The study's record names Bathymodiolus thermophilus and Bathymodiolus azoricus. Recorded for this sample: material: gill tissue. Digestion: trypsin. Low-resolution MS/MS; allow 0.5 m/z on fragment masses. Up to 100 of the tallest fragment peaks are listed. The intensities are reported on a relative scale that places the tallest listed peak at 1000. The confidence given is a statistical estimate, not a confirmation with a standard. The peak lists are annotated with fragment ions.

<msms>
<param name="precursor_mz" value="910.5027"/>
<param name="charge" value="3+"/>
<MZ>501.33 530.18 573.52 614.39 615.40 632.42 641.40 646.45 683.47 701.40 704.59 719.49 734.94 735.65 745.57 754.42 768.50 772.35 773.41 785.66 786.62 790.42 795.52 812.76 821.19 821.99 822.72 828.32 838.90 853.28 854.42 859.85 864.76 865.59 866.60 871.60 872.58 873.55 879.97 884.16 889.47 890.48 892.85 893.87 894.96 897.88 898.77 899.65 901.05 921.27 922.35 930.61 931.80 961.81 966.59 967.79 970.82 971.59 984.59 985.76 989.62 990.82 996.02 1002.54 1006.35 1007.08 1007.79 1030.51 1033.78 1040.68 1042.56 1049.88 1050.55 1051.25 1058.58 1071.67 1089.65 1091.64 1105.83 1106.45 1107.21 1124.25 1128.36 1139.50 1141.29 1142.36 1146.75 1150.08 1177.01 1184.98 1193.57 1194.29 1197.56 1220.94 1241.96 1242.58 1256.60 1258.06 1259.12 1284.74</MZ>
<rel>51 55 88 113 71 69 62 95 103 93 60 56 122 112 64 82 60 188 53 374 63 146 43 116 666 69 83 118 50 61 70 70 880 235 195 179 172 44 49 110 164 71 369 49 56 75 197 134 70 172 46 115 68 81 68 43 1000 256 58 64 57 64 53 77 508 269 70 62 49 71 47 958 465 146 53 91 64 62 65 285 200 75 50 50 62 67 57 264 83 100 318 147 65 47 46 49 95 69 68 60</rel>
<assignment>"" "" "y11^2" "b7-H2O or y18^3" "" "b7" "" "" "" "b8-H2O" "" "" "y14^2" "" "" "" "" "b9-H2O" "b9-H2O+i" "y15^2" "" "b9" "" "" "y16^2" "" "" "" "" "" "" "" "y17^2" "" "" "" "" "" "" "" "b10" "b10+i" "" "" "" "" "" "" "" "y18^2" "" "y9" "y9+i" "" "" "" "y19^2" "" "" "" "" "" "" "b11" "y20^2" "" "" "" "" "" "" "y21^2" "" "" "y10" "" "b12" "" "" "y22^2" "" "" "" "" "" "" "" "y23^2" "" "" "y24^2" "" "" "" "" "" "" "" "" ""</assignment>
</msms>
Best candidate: GGTESSLSAVISATPILSKPSIANLSTK, very high, 99%
Modifications: none
Calculated mass: 2728.4858 Da
Intensity explained: 49%
Bonds covered: 14 of 27
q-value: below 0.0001
Precursor neutral mass: 2728.486 Da